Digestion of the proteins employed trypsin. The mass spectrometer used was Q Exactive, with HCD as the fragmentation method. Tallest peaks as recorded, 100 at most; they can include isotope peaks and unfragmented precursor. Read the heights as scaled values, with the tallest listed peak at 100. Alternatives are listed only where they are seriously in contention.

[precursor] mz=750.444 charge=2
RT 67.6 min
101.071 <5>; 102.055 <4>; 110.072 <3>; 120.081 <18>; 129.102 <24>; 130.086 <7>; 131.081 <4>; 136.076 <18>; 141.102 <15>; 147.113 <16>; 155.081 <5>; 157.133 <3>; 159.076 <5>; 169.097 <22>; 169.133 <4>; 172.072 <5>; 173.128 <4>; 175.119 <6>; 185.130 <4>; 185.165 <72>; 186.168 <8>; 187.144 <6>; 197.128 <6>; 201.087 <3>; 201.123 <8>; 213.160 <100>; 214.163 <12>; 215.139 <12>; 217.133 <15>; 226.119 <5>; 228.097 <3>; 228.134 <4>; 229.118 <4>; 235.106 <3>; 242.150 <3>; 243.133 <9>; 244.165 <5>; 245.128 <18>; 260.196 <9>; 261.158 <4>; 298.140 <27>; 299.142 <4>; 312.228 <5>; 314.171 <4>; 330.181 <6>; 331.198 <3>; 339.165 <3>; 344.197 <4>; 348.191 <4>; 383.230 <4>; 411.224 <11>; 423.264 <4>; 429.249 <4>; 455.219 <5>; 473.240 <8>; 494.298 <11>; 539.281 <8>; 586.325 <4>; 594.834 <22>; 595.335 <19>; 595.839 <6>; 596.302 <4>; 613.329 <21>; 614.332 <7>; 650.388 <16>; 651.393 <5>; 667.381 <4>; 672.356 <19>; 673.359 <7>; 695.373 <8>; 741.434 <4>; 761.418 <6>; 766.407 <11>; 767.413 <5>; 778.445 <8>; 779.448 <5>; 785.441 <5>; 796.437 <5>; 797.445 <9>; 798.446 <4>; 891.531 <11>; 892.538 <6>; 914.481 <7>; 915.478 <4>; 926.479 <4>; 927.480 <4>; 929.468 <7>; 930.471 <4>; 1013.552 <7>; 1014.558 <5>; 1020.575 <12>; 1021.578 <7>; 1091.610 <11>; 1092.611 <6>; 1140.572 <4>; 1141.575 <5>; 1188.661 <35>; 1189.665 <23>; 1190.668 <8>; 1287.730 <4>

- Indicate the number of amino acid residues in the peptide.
  Its length is 14 residues.

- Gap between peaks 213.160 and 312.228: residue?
  A residue mass of 99.068, that of valine (V), matches the observed gap of 99.068.

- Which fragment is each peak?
  147.113,y1
260.196,y2
423.264,y3
494.298,y4
650.388,y6
778.445,y7
891.531,y8
1020.575,y9
1091.610,y10
1188.661,y11
594.834,y11^2
1287.730,y12
213.160,b2
312.228,b3
129.102,y1-H2O
130.086,y1-NH3
761.418,y7-NH3
586.325,y11-NH3^2
185.165,a2
741.434,p-H2O^2
141.102,int PA-CO
169.097,int PA
169.133,int VP-CO
197.128,int VP
201.087,int AE
215.139,int EL-CO
228.134,int GVA
235.106,int AY
242.150,int LQ
243.133,int EL
298.140,int PAE
314.171,int AEL
348.191,int AYI
411.224,int PAEL
539.281,int PAELQ
596.302,int PAELQG
101.071,immonium Q
102.055,immonium E
136.076,immonium Y
186.168,a2 isotope
214.163,b2 isotope
299.142,int PAE isotope
595.335,y11^2 isotope
595.839,y11^2 2nd isotope
651.393,y6 isotope
779.448,y7 isotope
892.538,y8 isotope
1021.578,y9 isotope
1092.611,y10 isotope
1189.665,y11 isotope
1190.668,y11 2nd isotope

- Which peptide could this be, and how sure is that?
  VIVPAELQGVAYIK
P(correct): 99%

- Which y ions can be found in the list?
  y1, y2, y3, y4, y6, y7, y8, y9, y10, y11 and y12.

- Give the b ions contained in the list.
  b2 and b3.

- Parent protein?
  Mediator of RNA polymerase II transcription subunit 17 (MED17, Q9VEC1), residues 244 to 257.

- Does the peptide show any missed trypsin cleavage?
  No, none.